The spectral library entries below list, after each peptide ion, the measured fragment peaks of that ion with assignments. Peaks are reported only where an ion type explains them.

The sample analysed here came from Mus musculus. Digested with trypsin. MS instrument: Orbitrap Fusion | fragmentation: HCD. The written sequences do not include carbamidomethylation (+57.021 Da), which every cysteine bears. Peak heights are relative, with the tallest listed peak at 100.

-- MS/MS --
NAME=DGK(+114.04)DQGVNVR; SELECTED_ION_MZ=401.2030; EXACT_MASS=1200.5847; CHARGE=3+
# ProductMz|I|label
388.230|100|y3
175.119|59|y1
544.321|58|y5
271.140|38|int(GVN)
655.352|26|y6-NH3
487.301|24|y4
371.202|20|y3-NH3
274.187|17|y2
787.407|13|y7
672.379|13|y6
415.194|12|b3
158.092|10|y1-NH3
145.061|8|a2
257.160|8|y2-NH3
470.275|8|y4-NH3
173.055|8|b2
770.382|7|y7-NH3
658.280|5|b5
397.183|5|b3-H2O
715.306|5|b6
Conf.: 0.99

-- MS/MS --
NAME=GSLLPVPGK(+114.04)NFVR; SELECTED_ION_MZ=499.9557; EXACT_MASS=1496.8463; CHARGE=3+
# ProductMz|I|label
931.511|100|y7
466.259|83|y7++
169.133|32|int(PV-CO)
240.134|31|b3-H2O
120.081|19|imm F
834.458|15|y6
197.128|13|int(PV)
258.144|13|b3
535.299|7|y4
175.119|6|y1
211.144|5|int(LP)
199.181|5|int(LL-CO)
564.320|5|y9++
777.435|5|y5
914.487|5|y7-NH3
1030.583|4|y8
1127.633|4|y9
757.400|3|int(PGK(+114.04)NFV)
515.793|3|y8++
457.748|3|y7-NH3++
145.061|3|b2
173.128|3|int(SL-CO)
343.233|2|a4
117.066|2|a2
397.219|2|int(PGK(+114.04))
421.255|2|y3
183.149|2|int(LP-CO)
274.187|2|y2
371.229|2|b4
201.124|2|int(SL)
310.211|1|int(LPV)
658.328|1|int(PGK(+114.04)NF)
227.176|1|int(LL)
262.119|1|int(NF)
127.050|1|b2-H2O
511.265|1|int(PGK(+114.04)N)
Conf.: 0.99

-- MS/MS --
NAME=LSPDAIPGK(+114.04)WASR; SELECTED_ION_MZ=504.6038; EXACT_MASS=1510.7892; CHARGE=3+
# ProductMz|I|label
915.480|100|y7
284.124|51|int(PDA)
458.244|34|y7++
519.269|26|y4
397.211|22|int(PDAI)
173.128|20|a2
333.188|14|y3
213.087|13|int(PD)
201.123|13|b2
818.427|12|y6
371.156|7|int(SPDA)
262.151|6|y2
175.119|5|y1
1099.600|4|y9
1028.559|4|y8
583.300|4|int(PGK(+114.04)W)
185.092|3|int(SP)
484.236|3|b5
898.460|3|y7-NH3
456.245|3|a5
1214.624|3|y10
437.898|2|y11+++
300.119|2|int(SPD)
654.336|2|int(PGK(+114.04)WA)
159.091|2|imm W
514.788|2|y8++
897.469|2|y7-H2O
251.625|2|y4-NH3++
579.314|2|b6-H2O
656.344|2|y11++
597.325|2|b6
Conf.: 0.99

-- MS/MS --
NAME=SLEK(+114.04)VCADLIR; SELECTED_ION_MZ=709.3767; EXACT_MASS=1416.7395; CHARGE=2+
# ProductMz|I|label
747.382|100|y6
846.451|89|y7
173.129|37|a2
201.123|34|b2
1088.584|32|y8
1217.632|26|y9
175.119|24|y1
587.350|19|y5
401.286|17|y3
572.305|10|b4
516.310|9|y4
183.112|8|b2-H2O
544.797|8|y8++
600.316|7|y9-H2O++
372.188|7|int(EK(+114.04))
354.178|6|int(EK(+114.04)-H2O)
229.116|6|int(DL)
288.202|6|y2
1199.632|6|y9-H2O
485.273|5|int(LEK(+114.04))
671.376|4|b5
102.055|4|imm E
Conf.: 0.99